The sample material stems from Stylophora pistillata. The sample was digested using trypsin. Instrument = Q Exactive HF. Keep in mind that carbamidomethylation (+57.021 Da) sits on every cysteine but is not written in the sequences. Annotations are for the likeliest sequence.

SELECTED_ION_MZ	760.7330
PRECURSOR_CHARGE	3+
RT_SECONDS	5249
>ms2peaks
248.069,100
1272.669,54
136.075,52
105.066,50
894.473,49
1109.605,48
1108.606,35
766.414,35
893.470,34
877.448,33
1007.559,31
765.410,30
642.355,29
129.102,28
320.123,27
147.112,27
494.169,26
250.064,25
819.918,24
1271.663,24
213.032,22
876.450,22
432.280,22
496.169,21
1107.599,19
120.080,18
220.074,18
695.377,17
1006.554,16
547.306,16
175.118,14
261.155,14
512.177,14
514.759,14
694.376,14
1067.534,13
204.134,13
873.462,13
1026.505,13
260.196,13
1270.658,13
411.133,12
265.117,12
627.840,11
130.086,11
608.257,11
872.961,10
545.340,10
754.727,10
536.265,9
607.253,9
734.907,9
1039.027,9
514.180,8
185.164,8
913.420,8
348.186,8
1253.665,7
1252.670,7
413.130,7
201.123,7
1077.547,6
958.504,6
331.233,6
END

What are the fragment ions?
147.112 y1 +K, 204.134 y2 +G, 261.155 y3 +G, 348.186 y4 +S, 536.265 y6 +TS, 913.420 y9 +TFE, 1026.505 y10 +L, 1252.670 y12 +LI, 819.918 y15^2 +DRD, 642.355 b6, 514.759 b9^2 +DRD, 627.840 b11^2 +LI, 734.907 b13^2 +LT, 872.961 b15^2 +FE, 1039.027 b19^2, 1067.534 b20^2 +G, 129.102 y1-18, 130.086 y1-17, 185.164 a2, 754.727 p-18^3, 120.080 imm. F, 873.462 b15^2 M+1, 1253.665 y12 M+1

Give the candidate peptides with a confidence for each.
VLTGRN(+0.98)DRDLILTFETSSGGK 98%

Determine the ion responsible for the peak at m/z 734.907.
m/z 734.907 = b13^2; the first 13 residues (VLTGRNDRDLILT), charge 2+.

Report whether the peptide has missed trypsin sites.
Cleavage did not occur after R5 and R8; the total is 2.